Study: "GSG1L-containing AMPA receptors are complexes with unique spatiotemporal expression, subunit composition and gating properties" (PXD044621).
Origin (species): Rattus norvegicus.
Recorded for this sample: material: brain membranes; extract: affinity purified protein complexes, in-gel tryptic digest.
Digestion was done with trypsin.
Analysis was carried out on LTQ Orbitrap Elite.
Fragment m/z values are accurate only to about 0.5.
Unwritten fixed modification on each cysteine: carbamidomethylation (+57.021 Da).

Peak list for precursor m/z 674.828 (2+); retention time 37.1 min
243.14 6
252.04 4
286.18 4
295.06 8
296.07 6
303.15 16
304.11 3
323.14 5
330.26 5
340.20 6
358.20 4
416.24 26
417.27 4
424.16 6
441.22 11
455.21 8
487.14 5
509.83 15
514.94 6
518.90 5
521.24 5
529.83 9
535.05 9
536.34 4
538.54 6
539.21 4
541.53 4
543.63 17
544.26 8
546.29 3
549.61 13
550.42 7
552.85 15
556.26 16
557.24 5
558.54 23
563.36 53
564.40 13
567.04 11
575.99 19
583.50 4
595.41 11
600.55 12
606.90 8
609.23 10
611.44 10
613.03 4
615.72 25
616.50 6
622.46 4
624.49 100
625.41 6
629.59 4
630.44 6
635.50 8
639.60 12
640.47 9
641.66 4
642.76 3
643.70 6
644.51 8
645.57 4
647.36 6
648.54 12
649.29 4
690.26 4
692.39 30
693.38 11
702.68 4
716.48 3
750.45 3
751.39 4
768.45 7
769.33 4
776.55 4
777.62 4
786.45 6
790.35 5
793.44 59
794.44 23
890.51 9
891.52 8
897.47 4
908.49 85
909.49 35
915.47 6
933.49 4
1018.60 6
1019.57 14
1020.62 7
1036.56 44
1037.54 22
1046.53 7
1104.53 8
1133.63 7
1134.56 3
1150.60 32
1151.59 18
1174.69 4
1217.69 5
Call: TPNQDTEFLQR
Confidence: confident, 99%
Modified residues: none
Chemical formula: C57H89N17O21
Share of listed intensity explained: 60%
Bonds covered: 10 of 10
Source protein: PNMA family member 2 (Pnma2, D4A068)
Protein positions: 95-105
Taxon: Rattus norvegicus
Measured neutral mass: 1347.641 Da
Peak assignments: 286.18: y2-NH3 | 303.15: y2 | 416.24: y3 | 417.27: y3 13C | 424.16: b4-NH3 | 441.22: b4 | 539.21: b5-NH3 | 546.29: y4-NH3 | 556.26: b5 | 557.24: b5 13C | 563.36: y4 | 564.40: y4 13C | 575.99: y9++ | 624.49: y10++ | 692.39: y5 | 693.38: y5 13C | 786.45: b7 | 793.44: y6 | 794.44: y6 13C | 890.51: y7-H2O | 908.49: y7 | 909.49: y7 13C | 915.47: b8-H2O | 933.49: b8 | 1019.57: y8-NH3 | 1020.62: y8-NH3 13C | 1036.56: y8 | 1037.54: y8 13C | 1046.53: b9 | 1133.63: y9-NH3 | 1134.56: y9-NH3 13C | 1150.60: y9 | 1151.59: y9 13C | 1174.69: b10